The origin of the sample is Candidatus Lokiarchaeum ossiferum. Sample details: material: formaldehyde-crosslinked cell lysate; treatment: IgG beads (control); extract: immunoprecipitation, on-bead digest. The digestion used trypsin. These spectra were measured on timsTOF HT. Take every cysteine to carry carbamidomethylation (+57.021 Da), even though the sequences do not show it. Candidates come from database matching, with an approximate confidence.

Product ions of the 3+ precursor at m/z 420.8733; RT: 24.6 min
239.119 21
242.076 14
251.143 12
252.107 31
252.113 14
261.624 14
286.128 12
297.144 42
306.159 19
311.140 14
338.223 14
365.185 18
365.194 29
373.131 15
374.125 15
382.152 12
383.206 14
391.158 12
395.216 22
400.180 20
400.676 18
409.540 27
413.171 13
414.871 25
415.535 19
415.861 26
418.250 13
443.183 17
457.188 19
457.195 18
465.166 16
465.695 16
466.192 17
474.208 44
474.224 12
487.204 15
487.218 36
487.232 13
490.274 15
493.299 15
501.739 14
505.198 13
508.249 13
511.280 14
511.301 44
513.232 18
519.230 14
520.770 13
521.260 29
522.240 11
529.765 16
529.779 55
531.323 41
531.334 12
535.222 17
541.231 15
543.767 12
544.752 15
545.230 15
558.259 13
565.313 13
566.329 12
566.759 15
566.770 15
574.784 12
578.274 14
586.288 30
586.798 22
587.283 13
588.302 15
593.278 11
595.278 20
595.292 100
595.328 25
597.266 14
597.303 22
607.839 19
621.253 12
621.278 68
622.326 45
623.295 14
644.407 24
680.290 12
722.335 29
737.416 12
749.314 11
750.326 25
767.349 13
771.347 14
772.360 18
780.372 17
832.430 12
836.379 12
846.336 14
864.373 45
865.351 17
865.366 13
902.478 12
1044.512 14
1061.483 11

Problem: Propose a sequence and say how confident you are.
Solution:
1. AMRDFENHLK, probability 0.98

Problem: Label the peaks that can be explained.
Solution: b5++ at 311.140; int. NHL at 365.194; int. FEN at 391.158; precursor-H2O+++ at 414.871; b4-NH3 at 457.188; b4 at 474.208; y4 at 511.301; y8-H2O++ at 520.770; y8-NH3++ at 521.260; y8++ at 529.779; y9-H2O++ at 586.288; y9++ at 595.292; b5 at 621.278; y5-H2O at 622.326; b6 at 750.326; b7 at 864.373

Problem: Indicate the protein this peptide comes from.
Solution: AAA+ ATPase domain-containing protein (NEF87_004165, A0ABY6HWJ9), residues 397 to 406.

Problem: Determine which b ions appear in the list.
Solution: b4, b5, b6 and b7.